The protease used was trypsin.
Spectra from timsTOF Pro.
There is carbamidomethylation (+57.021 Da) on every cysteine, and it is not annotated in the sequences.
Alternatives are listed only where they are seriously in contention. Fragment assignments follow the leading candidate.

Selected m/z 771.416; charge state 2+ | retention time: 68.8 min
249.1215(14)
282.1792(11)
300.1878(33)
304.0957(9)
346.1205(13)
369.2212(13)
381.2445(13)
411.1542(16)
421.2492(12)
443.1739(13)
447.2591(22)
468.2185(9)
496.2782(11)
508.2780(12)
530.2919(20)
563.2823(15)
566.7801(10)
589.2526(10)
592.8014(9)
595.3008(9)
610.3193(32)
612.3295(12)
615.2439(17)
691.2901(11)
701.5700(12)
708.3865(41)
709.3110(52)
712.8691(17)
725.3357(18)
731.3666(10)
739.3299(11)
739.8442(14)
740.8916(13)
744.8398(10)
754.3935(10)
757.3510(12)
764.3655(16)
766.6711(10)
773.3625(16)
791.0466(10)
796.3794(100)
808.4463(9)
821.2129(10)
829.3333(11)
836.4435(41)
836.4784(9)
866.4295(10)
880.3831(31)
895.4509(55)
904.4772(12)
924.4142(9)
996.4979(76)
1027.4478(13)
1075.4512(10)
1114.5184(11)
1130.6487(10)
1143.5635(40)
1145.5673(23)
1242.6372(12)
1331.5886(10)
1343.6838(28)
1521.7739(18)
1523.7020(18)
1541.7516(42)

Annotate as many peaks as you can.
496.28 is y4; 610.32 is y5; 725.34 is y6; 796.38 is y7; 895.45 is y8; 996.50 is y9; 1143.56 is y10; 1242.64 is y11; 1343.68 is y12; 300.19 is b3; 563.28 is y10-18^2; 712.87 is y13-18^2; 282.18 is b3-18; 381.24 is b4-18; 447.26 is VTVF internal

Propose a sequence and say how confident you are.
VVTVFTVADNYSVK
How sure: 99%

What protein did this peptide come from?
Anaphase-promoting complex subunit 4 WD40 domain-containing protein (LOC110493991, A0A8C7V751, Oncorhynchus mykiss), residues 515 to 528 (other genes whose proteins hold it: 4).